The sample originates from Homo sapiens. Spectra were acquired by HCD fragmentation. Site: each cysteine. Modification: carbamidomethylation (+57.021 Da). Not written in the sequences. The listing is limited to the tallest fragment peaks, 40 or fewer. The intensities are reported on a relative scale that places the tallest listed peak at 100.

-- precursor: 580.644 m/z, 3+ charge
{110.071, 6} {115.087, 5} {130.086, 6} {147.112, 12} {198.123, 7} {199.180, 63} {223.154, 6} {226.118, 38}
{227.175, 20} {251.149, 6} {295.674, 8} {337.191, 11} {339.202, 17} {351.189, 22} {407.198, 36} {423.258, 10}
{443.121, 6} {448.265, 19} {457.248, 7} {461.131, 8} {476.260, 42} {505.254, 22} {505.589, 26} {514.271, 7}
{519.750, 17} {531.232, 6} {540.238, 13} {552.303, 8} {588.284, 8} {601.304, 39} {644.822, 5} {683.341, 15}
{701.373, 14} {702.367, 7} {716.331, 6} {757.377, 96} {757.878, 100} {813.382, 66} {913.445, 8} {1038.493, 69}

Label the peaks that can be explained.
457.248 y(4), 514.271 y(5), 601.304 y(6), 716.331 y(7), 813.382 y(8), 407.198 y(8)++, 1038.493 y(10), 519.750 y(10)++, 588.284 y(11)++, 644.822 y(12)++, 757.377 y(14)++, 505.254 y(14)+++, 227.175 b(2), 199.180 a(2), 198.123 internal-PQ-CO, 223.154 internal-LH-CO, 226.118 internal-PQ, 251.149 internal-LH, 339.202 internal-LPQ, 476.260 internal-PQLH, 701.373 internal-PQLHPQ, 110.071 imm(H), 505.589 y(14)+++ isotope, 757.878 y(14)++ isotope

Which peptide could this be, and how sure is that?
{"LLPQLHPQPDSGPQGR": 0.99}